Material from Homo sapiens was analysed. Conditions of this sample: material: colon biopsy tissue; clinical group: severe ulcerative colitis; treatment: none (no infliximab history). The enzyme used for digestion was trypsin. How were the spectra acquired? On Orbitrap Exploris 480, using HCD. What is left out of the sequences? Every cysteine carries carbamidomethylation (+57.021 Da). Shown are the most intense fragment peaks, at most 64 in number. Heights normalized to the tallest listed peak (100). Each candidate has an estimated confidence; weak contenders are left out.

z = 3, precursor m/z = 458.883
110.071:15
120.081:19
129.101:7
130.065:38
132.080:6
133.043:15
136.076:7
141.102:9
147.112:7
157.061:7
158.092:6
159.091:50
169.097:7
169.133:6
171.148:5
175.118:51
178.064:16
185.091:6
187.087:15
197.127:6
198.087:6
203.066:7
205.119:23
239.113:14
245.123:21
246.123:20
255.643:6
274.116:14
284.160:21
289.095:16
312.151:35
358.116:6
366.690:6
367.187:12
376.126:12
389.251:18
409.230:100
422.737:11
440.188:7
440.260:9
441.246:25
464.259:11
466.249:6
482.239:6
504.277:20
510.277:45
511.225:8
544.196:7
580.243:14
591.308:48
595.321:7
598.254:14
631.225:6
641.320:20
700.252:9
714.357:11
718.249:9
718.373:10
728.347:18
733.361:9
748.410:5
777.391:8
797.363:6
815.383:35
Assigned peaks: y1 +R = 175.118 | y3 +TL = 389.251 | y4 +D = 504.277 | y5 +S = 591.308 | y6 +W = 777.391 | b2 +TH = 239.113 | b4 +NS = 440.188 | b5 +A = 511.225 | b6 +S = 598.254 | y1-NH3 = 158.092 | b6-H2O = 580.243 | immonium H = 110.071 | immonium W = 159.091
Proposed peptides: {"THNSASWSDTLR": 0.99}
Molecular formula: C57H87N19O21; Calculated mass: 1373.6324 Da; Share of listed intensity explained: 27%; Bonds covered: 8 of 11; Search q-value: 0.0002; Source protein: Granzyme A (GZMA, P12544); Location: 156-167; Organism: Homo sapiens; Order taken from the database: T1-H2, N3-S4, T10-L11
Likely also present: CQSWSSMTPHR (3+, m/z 459.53): b2 = 289.095 | b3 = 376.126 | y3 = 409.230 | y4 = 510.277 | y5 = 641.320 | y6 = 728.347 | y7 = 815.383